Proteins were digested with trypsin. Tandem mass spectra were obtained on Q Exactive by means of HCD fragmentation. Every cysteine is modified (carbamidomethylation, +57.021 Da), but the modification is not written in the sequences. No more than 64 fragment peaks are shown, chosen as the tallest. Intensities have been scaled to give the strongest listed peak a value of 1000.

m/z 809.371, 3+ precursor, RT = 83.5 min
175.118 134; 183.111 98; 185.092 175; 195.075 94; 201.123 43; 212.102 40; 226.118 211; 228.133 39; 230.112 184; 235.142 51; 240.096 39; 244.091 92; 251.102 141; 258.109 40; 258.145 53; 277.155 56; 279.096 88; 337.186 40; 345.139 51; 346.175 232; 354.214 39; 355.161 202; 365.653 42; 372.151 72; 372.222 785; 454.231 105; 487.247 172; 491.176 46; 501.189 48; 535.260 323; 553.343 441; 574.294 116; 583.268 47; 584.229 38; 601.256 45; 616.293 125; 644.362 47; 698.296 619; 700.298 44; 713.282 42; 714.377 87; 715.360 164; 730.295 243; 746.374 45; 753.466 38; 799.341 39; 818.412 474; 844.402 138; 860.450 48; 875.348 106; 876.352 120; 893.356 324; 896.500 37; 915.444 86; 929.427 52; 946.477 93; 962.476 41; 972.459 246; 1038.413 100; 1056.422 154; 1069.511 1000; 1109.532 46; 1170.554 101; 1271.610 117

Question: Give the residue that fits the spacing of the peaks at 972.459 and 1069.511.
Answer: The spacing of 97.052 matches proline (P), whose residue mass is 97.053.

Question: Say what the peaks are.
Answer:
- 183.111: int. VT-H2O
- 201.123: int. VT
- 212.102: b2-H2O
- 226.118: int. PQ
- 230.112: b2
- 240.096: int. QE-H2O
- 244.091: int. QD
- 258.109: int. QE
- 258.145: y2-NH3
- 345.139: b3
- 354.214: y3-H2O
- 355.161: int. PGAE
- 372.151: int. QDQ
- 372.222: y3
- 454.231: int. PGAEV
- 487.247: y4
- 501.189: int. DQQE
- 535.260: y10++
- 583.268: int. PGAEVE
- 584.229: b5-NH3
- 601.256: b5
- 616.293: y5
- 715.360: y6
- 730.295: b6
- 844.402: y7
- 875.348: b7-H2O
- 893.356: b7
- 915.444: y8
- 972.459: y9
- 1038.413: b8-H2O
- 1056.422: b8
- 1069.511: y10
- 1170.554: y11
- 1271.610: y12

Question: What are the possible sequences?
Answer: TQDQQEYYVTTPGAEVEDPQK
Match probability: 99%

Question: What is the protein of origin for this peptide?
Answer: Ankyrin-2 (Ank2, Q8C8R3), residues 3708 to 3728.